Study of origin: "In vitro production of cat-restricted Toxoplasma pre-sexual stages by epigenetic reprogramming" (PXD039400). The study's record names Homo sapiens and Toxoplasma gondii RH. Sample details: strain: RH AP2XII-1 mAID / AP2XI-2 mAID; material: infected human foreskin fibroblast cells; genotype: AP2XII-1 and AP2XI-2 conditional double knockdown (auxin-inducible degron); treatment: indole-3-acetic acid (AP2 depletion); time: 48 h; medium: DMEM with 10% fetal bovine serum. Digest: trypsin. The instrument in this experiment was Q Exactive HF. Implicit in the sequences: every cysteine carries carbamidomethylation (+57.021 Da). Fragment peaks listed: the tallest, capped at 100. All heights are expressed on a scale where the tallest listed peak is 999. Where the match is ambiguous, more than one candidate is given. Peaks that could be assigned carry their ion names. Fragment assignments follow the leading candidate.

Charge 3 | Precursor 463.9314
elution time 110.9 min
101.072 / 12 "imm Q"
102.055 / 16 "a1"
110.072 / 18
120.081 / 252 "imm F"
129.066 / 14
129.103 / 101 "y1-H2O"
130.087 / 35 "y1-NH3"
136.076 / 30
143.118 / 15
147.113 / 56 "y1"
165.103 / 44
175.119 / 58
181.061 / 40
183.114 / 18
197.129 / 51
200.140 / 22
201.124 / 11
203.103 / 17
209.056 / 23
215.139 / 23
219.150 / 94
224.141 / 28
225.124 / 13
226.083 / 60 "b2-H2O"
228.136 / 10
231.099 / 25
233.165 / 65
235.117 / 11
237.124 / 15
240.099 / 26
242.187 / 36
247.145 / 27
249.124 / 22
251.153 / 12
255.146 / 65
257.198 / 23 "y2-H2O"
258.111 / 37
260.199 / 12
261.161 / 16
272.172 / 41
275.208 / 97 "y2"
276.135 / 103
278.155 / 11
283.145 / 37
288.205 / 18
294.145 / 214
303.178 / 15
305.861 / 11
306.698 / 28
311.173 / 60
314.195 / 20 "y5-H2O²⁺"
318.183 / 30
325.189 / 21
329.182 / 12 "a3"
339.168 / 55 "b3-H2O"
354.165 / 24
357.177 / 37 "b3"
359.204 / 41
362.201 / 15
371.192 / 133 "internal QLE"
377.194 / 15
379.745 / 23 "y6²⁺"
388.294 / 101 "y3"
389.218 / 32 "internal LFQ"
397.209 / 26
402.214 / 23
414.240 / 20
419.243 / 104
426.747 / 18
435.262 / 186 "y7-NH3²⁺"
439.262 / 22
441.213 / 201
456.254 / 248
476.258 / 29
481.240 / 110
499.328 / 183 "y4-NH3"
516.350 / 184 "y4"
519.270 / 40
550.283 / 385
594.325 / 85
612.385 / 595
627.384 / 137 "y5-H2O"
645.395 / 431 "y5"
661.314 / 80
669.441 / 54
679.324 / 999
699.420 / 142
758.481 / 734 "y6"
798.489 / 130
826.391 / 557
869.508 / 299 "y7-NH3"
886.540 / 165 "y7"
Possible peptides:
1. ENLFQLEQLKK - secure
PTMs: none
Chemical formula: C63H104N16O19
Explained intensity: 38%
Bond coverage: 8 of 10
Protein: serine--tRNA ligase (BN1205_000670, B6KHT7)
Location: 45-55
Species: Toxoplasma gondii